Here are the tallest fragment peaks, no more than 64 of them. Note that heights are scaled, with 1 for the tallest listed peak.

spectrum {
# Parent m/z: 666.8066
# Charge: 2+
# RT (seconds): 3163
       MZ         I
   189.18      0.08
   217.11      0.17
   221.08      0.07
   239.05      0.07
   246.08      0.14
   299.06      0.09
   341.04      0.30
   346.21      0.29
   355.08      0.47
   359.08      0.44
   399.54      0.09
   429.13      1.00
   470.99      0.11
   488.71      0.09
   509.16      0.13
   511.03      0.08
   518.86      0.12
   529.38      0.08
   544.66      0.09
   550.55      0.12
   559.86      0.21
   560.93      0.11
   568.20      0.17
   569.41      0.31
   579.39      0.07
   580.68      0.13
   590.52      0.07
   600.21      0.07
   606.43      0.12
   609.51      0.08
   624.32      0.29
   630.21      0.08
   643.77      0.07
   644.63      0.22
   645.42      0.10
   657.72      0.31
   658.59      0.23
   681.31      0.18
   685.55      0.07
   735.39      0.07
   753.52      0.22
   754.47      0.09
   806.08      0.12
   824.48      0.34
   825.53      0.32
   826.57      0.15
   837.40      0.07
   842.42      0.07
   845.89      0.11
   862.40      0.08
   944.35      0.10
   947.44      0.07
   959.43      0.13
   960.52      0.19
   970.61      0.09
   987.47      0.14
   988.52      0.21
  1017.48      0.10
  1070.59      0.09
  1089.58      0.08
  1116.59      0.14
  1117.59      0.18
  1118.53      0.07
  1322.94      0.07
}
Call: SEEYAEQLHVQ
ID confidence: 99%
Modified residues: none
Monoisotopic mass: 1331.5994 Da
Matched intensity: 27%
Backbone bonds with an ion: 7 of 10
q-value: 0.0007
Protein match: Outer dense fiber protein 2 (ODF2, Q5BJF6)
Protein positions: 416-426
Species: Homo sapiens
Termini: one end was not made by the enzyme
Order not fixed by the main ion series: S1-E2, L8-H9, V10-Q11
Fragment assignments: y2 at 246.08, y5 at 624.32, y6 at 753.52, y7 at 824.48, y8 at 987.47, y9 at 1116.59, b2 at 217.11, b3 at 346.21, b4 at 509.16, b7 at 837.40, y6-H2O at 735.39, b9-NH3 at 1070.59, a2 at 189.18, a6 at 681.31, parent-H2O 2+ at 657.72, y6 isotope at 754.47

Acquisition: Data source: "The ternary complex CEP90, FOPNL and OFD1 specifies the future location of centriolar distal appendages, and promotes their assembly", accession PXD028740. Source organism: Homo sapiens. Experimental condition: strain: HEK293 Flp-In T-REx; material: centrosome-nucleus complexes; extract: streptavidin pull-down (BioID). Proteins were subjected to digestion with trypsin. Instrument: Orbitrap Fusion (fragmentation by CID). Fragment masses are of low resolution, good to about 0.5 m/z.